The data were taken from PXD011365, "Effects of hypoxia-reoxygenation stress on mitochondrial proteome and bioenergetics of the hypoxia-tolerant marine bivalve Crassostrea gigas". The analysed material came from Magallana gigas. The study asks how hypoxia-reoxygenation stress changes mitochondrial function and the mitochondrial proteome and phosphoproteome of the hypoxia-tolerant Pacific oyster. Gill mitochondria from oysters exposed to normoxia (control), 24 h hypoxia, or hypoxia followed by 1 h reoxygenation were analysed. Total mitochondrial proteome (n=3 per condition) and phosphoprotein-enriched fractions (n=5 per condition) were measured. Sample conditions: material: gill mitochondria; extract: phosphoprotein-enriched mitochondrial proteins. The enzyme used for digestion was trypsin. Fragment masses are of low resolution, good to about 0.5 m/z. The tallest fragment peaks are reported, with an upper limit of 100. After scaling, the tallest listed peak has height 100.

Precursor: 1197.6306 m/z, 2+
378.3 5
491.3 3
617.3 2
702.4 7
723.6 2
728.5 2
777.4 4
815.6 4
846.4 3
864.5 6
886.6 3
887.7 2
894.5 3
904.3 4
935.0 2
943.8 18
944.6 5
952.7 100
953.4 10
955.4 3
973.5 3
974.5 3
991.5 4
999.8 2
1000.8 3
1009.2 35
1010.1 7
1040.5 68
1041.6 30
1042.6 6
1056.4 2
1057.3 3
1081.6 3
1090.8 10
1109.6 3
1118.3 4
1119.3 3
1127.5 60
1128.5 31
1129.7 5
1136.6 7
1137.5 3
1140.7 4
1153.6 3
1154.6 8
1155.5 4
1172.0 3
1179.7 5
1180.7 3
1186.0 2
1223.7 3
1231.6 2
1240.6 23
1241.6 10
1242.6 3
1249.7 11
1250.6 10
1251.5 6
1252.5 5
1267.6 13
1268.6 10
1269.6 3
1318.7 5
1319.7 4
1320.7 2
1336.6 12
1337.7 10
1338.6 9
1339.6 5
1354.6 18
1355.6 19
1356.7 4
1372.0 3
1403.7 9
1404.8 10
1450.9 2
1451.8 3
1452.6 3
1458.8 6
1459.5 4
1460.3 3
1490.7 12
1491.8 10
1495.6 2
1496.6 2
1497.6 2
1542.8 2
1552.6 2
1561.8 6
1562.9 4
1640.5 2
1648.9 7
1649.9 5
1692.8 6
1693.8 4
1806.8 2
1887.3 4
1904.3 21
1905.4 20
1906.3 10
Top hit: TIYLPGTSASYISPQINQIAEK [0.50] or TIYLPGTSASYLSPQINQIAEK [0.50]
Measured neutral mass: 2393.247 Da
Peak annotations, assuming the first: b4 = 491.3, a6 = 617.3, y6 = 702.4, b7-H2O = 728.5, b9-H2O = 886.6, b9-H2O isotope = 887.7, y18^2+ = 952.7, b10-H2O = 973.5, b10 = 991.5, y19^2+ = 1009.2, y9 = 1040.5, y9 isotope = 1041.6, y20^2+ = 1090.8, y10-H2O = 1109.6, y10 = 1127.5, y10 isotope = 1128.5, b11-H2O = 1136.6, b11-H2O isotope = 1137.5, b11 = 1154.6, b11 isotope = 1155.5, y11-NH3 = 1223.7, y11 = 1240.6, y11 isotope = 1241.6, b12-H2O = 1249.7, b12-H2O isotope = 1250.6, b12 = 1267.6, b12 isotope = 1268.6, b13-H2O = 1336.6, b13-H2O isotope = 1337.7, b13 = 1354.6, b13 isotope = 1355.6, y12 = 1403.7, b14 = 1451.8, b14 isotope = 1452.6, y13 = 1490.7, y13 isotope = 1491.8, y15 = 1648.9, y15 isotope = 1649.9, b16 = 1692.8, b16 isotope = 1693.8